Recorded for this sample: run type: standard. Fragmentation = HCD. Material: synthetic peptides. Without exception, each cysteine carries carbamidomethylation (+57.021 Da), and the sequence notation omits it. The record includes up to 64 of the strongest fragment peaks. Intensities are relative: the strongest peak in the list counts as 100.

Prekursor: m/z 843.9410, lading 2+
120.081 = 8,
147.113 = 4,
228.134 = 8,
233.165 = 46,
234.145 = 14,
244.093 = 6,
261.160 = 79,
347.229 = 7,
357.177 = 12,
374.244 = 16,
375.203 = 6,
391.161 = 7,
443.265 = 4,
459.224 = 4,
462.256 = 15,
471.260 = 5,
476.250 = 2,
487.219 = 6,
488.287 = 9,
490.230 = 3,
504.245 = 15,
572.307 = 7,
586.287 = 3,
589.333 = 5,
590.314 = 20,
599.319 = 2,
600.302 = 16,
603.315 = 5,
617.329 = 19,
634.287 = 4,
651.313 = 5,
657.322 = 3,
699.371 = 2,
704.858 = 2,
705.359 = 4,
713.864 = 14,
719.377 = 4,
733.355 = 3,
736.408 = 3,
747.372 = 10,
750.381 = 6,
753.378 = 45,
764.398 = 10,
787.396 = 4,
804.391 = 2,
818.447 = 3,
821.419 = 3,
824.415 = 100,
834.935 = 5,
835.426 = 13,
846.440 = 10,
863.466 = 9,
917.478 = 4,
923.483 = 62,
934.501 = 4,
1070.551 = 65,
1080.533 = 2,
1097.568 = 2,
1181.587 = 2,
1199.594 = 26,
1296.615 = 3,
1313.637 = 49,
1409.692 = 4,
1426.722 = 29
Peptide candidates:
1) LFLNEFVAYQDLSK (confidence 0.99)
Modifications: none | Chemical formula: C80H119N17O23 | Monoisotopic mass: 1685.8665 Da | Mass error: +0.6 ppm | Intensity explained: 93% | Neutral mass: 1685.867 Da | Residues the ladder does not order: none
Fragment annotation: y1 = 147.113 | y2 = 234.145 | y3 = 347.229 | y4 = 462.256 | y5 = 590.314 | y6 = 753.378 | y7 = 824.415 | y8 = 923.483 | y9 = 1070.551 | y10 = 1199.594 | y10(2+) = 600.302 | y11 = 1313.637 | y11(2+) = 657.322 | y12 = 1426.722 | y12(2+) = 713.864 | y13(2+) = 787.396 | b2 = 261.160 | b3 = 374.244 | b4 = 488.287 | b5 = 617.329 | b6 = 764.398 | b7 = 863.466 | b8 = 934.501 | b9 = 1097.568 | y5-H2O = 572.307 | y10-H2O = 1181.587 | y11-NH3 = 1296.615 | y12-NH3 = 1409.692 | y12-H2O(2+) = 704.858 | b4-NH3 = 471.260 | b5-H2O = 599.319 | b6-NH3 = 747.372 | b7-NH3 = 846.440 | b8-NH3 = 917.478 | b9-NH3 = 1080.533 | a2 = 233.165 | a5 = 589.333 | a6 = 736.408 | parent-H2O(2+) = 834.935 | parent-NH3(2+) = 835.426 | internal LN = 228.134 | internal NE = 244.093 | internal LNE = 357.177 | internal FLN = 375.203 | internal NEF = 391.161 | internal NEFV = 490.230 | internal FLNE = 504.245 | imm(F) = 120.081